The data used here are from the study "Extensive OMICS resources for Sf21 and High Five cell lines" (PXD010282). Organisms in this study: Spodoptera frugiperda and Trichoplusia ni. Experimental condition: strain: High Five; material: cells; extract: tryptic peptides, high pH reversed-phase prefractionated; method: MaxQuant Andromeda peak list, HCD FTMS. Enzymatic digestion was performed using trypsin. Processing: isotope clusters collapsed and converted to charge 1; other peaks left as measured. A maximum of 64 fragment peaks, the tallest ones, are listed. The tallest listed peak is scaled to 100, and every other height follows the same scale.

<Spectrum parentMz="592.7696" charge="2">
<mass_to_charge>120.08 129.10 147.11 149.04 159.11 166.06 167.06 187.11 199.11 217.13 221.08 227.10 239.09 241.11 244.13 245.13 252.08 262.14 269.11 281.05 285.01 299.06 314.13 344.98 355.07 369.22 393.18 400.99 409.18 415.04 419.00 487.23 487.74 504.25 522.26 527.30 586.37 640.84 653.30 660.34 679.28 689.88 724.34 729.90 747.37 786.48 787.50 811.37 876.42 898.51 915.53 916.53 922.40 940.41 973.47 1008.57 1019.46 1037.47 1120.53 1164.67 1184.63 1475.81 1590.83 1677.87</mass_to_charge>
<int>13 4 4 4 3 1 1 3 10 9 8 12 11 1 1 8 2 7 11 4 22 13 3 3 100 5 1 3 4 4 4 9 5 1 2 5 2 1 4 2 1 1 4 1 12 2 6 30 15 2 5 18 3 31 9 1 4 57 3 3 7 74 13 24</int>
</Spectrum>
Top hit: FPESAMIM(+15.99)DK, 98%
Modifications: oxidation on M8; Elemental formula: C51H81N11O17S2; Explained intensity: 36%; Bonds covered: 9 of 9; Protein: Uncharacterized protein LOC113494172 (LOC113494172, A0A7E5VJ06); Location: 236-245; Organism: Trichoplusia ni
Fragment matches: Imm-F = 120.08, y1-H2O = 129.10, y1 = 147.11, a2 = 217.13, y2-H2O = 244.13, b2 = 245.13, y2 = 262.14, internal-PES = 314.13, y3 = 409.18, y4-H2O = 504.25, y4 = 522.26, y5 = 653.30, y6-CH4SO = 660.34, y6 = 724.34, y7-CH4SO = 747.37, y7 = 811.37, y8-CH4SO = 876.42, y8-H2O = 922.40, y8 = 940.41, y9-CH4SO = 973.47, y9-H2O = 1019.46, y9 = 1037.47